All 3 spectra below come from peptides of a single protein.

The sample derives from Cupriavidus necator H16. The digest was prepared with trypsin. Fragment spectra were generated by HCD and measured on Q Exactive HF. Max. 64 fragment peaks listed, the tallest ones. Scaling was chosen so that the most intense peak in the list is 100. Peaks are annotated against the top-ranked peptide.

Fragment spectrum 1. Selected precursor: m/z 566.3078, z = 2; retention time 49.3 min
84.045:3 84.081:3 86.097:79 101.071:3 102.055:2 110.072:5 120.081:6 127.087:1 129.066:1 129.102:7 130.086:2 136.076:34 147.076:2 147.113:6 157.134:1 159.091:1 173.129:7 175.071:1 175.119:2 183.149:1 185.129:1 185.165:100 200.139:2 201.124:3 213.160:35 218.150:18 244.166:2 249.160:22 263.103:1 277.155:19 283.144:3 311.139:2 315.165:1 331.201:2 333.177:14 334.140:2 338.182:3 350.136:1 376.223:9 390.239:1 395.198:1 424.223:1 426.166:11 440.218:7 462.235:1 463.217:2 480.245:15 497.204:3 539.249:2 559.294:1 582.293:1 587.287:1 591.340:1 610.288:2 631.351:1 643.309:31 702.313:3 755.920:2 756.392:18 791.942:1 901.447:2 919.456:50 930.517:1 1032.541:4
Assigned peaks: y1 +K at 147.113; y2 +A at 218.150; y3 +D at 333.177; y4 +F at 480.245; y5 +Y at 643.309; y6 +L at 756.392; y7 +Y at 919.456; y8 +I at 1032.541; b2 +VI at 213.160; b3 +Y at 376.223; y1-H2O at 129.102; y1-NH3 at 130.086; y2-H2O at 200.139; y2-NH3 at 201.124; y3-H2O at 315.165; y4-H2O at 462.235; y4-NH3 at 463.217; y7-H2O at 901.447; a2 at 185.165; int IY-CO at 249.160; int FD at 263.103; int IY at 277.155; int YF-CO at 283.144; int YF at 311.139; int FDA at 334.140; int IYL at 390.239; int LYF at 424.223; int YFD at 426.166; int YLY at 440.218; int YFDA at 497.204; int LYFD at 539.249; int YLYF at 587.287; immonium K-NH3 at 84.081; immonium L/I at 86.097; immonium F at 120.081; immonium Y at 136.076
Top hit: VIYLYFDAK - 0.99

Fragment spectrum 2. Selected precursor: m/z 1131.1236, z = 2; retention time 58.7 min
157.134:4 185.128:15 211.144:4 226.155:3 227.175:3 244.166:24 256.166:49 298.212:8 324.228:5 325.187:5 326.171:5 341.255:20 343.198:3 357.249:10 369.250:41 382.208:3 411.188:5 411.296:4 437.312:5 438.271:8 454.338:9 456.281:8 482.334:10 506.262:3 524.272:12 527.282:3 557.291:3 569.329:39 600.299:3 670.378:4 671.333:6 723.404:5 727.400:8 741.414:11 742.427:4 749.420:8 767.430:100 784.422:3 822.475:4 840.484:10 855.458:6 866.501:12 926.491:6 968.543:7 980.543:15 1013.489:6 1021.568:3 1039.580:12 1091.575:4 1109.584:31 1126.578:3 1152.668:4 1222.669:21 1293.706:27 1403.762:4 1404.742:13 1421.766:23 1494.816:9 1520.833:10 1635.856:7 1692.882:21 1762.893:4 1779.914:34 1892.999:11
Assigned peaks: y2 +PK at 244.166; y3 +L at 357.249; y5 +PD at 569.329; y6 +T at 670.378; y7 +P at 767.430; y8 +V at 866.501; y9 +N at 980.543; y10 +E at 1109.584; y11 +I at 1222.669; y12 +A at 1293.706; y13 +Q at 1421.766; y14 +V at 1520.833; y15 +D at 1635.856; y16 +G at 1692.882; y17 +S at 1779.914; y18 +L at 1892.999; b2 +LA at 185.128; b3 +A at 256.166; b4 +L at 369.250; b5 +L at 482.334; b8 +SGD at 741.414; b9 +V at 840.484; b10 +Q at 968.543; b11 +A at 1039.580; b12 +I at 1152.668; b15 +ENV at 1494.816; y2-H2O at 226.155; y7-H2O at 749.420; y10-H2O at 1091.575; y13-H2O at 1403.762; y13-NH3 at 1404.742; y17-NH3 at 1762.893; b8-H2O at 723.404; b9-H2O at 822.475; b11-H2O at 1021.568; a2 at 157.134; a4 at 341.255; a5 at 454.338; int LP at 211.144; int LL at 227.175; int ALL at 298.212; int PDL at 326.171; int PTPD at 411.188; int PTPDL at 524.272
Top hit: LAALLSGDVQAIENVPTPDLPK - 0.99

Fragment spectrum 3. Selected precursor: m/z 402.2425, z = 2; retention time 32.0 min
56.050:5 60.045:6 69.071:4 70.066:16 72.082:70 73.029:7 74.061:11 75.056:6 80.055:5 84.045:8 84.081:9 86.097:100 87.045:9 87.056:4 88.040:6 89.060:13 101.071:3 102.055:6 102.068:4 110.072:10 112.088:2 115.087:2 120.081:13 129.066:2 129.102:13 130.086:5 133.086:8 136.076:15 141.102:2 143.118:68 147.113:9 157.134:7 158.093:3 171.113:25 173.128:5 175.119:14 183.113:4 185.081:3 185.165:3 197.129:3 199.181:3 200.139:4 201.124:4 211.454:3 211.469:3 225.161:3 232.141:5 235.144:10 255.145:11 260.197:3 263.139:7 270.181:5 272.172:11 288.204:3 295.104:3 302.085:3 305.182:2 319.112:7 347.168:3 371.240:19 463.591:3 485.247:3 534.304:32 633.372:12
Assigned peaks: y1 +R at 175.119; y2 +P at 272.172; y3 +V at 371.240; y4 +Y at 534.304; y5 +V at 633.372; b2 +GI at 171.113; b3 +V at 270.181; y1-NH3 at 158.093; y2-NH3 at 255.145; a2 at 143.118; int VP at 197.129; int VY-CO at 235.144; int VY at 263.139; immonium P at 70.066; immonium V at 72.082; immonium L/I at 86.097; immonium R-NH3 at 112.088; immonium Y at 136.076
Top hit: GIVYVPR - 0.99

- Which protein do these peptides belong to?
  ABC transporter substrate-binding protein (H16_A3298, Q0K6J9).

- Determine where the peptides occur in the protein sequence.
  LAALLSGDVQAIENVPTPDLPK (232-253), VIYLYFDAK (270-278), GIVYVPR (509-515).

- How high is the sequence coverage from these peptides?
  Covered: 38 of 528 residues = 7%.